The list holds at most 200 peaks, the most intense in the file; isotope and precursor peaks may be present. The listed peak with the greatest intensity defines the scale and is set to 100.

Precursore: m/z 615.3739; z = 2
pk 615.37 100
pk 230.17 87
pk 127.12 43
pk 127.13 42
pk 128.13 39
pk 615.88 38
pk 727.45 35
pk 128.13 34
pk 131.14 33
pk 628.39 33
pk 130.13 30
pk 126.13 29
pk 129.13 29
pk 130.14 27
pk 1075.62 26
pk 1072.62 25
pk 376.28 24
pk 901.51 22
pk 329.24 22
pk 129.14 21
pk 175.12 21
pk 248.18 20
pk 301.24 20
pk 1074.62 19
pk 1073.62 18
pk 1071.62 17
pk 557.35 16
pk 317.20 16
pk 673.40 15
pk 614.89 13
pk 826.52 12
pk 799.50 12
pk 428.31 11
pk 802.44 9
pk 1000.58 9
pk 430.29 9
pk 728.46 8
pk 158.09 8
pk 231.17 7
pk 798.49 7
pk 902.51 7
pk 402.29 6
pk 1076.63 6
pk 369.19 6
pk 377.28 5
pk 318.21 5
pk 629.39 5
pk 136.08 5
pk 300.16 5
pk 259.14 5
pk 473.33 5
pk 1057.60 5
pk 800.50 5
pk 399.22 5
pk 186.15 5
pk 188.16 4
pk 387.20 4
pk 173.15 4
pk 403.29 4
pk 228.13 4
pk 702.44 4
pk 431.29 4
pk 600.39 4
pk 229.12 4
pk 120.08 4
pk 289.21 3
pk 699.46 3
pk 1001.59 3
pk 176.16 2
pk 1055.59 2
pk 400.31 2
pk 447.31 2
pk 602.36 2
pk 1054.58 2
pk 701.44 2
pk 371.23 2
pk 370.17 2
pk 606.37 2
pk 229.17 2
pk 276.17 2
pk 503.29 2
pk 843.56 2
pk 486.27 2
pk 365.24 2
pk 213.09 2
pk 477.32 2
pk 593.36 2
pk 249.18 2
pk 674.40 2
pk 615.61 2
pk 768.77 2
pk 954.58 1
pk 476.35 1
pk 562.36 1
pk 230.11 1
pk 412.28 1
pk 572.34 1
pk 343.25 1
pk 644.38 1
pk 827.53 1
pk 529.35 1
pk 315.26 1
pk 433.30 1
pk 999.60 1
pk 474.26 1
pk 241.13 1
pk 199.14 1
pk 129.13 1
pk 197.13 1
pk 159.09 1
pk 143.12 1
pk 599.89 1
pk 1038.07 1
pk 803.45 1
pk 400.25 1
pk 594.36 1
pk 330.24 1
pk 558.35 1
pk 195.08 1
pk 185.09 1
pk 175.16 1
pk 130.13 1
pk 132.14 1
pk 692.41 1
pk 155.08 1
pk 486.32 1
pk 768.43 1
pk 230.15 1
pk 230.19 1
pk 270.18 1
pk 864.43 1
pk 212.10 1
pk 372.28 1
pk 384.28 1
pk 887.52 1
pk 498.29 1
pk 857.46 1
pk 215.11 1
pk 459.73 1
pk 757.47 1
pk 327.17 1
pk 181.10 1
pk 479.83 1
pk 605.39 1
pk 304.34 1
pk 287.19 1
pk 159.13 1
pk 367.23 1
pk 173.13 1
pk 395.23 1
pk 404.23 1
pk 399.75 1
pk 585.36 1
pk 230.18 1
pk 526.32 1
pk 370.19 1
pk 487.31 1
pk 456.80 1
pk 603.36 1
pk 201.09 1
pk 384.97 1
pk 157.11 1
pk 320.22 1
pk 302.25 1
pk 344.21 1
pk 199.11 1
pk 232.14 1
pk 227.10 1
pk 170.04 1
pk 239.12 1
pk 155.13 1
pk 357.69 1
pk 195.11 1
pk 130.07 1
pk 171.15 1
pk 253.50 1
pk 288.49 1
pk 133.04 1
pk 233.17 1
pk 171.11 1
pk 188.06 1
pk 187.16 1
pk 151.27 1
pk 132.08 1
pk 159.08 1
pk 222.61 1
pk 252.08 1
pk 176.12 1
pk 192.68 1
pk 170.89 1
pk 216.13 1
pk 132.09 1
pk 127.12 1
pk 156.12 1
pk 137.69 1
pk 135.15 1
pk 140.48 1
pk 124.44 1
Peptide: (tmt)-VVEAVVQTR (prob. 99%)
PTMs: a TMT 6/10/11-plex tag on the N-terminus | Monoisotopic mass: 1228.7342 Da | Error: -0.8 ppm | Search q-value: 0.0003 | Protein: KN motif and ankyrin repeat domain-containing protein 1 (KANK1, Q14678) | Taxon: Homo sapiens | Observed mass: 1228.733 Da
Assigned peaks: reporter ion 126.13, reporter ion 127.12, reporter ion 127.13, reporter ion 128.13, reporter ion 128.13, reporter ion 129.13, reporter ion 129.13, reporter ion 129.14, reporter ion 130.13, reporter ion 130.13, reporter ion 130.14, reporter ion 131.14, reporter ion isotope 132.14, y1-H2O 157.11, y1-NH3 158.09, y1 175.12, y1 isotope 176.12, intact tag 230.17, intact tag isotope 231.17, y2-NH3 259.14, int. AVV 270.18, y2 276.17, int. VEA 300.16, a1 301.24, a1 isotope 302.25, b1 329.24, b1 isotope 330.24, y3-NH3 387.20, int. VEAV 399.22, a2 400.31, y3 404.23, b2 428.31, y4-NH3 486.27, y4 503.29, a3 529.35, b3 557.35, b3 isotope 558.35, a4 600.39, y5 602.36, y5 isotope 603.36, p-H2O++ 606.37, p++ 615.37, p++ isotope 615.88, b4 628.39, b4 isotope 629.39, y6 673.40, y6 isotope 674.40, a5 699.46, b5 727.45, b5 isotope 728.46, y7 802.44, y7 isotope 803.45, b6 826.52, b6 isotope 827.53, y8 901.51, y8 isotope 902.51, b7 954.58

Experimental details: In terms of species, the sample is from Homo sapiens. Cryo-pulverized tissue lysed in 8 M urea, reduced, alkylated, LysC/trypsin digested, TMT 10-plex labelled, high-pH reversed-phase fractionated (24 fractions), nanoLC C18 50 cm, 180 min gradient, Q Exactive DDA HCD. For digestion, trypsin was used. Fragmentation: HCD; instrument: Q Exactive.